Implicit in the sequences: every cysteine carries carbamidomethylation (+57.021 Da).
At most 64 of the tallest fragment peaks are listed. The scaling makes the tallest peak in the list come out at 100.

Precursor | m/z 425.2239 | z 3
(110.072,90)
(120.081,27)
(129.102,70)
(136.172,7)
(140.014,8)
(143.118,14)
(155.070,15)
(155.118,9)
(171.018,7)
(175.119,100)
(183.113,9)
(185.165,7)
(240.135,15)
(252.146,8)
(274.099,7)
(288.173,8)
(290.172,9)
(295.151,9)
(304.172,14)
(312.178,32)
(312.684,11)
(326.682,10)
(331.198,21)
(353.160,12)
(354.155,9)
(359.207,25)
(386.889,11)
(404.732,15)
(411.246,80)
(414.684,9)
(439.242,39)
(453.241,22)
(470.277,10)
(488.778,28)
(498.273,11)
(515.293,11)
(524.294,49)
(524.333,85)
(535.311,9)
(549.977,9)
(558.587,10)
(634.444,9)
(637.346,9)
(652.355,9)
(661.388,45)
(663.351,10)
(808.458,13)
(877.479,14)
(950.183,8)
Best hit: KAVS[Phospho]FHLVHR (very strong)
Mods: phosphorylation on S4
Monoisotopic mass: 1272.6492 Da
Error: +0.5 ppm
Bond coverage: 6 of 9
Protein: Protein LTV1 homolog (LTV1, Q96GA3)
Protein positions: 14-23
Taxon: Homo sapiens
Order not shown by the fragments: K1-S4
Peak labels: 110.072 [imm H], 120.081 [imm F], 175.119 [y1], 183.113 [b2-NH3], 295.151 [y2-NH3], 312.178 [y2], 326.682 [b6-H3PO4++], 331.198 [y5++], 404.732 [y6++], 411.246 [y3], 439.242 [y7-H3PO4++], 488.778 [y8-H3PO4++], 515.293 [b5-H3PO4], 524.294 [y9-H3PO4++], 524.333 [y4], 652.355 [b6-H3PO4], 661.388 [y5], 808.458 [y6], 877.479 [y7-H3PO4]

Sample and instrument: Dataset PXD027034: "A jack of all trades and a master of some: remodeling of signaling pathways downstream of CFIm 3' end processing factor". The origin of the sample is Homo sapiens. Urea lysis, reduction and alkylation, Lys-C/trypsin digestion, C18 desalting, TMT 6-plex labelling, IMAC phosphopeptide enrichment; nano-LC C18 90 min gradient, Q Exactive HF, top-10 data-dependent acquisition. Sample conditions: material: cultured cells (cell line). Acquisition was done on Q Exactive HF.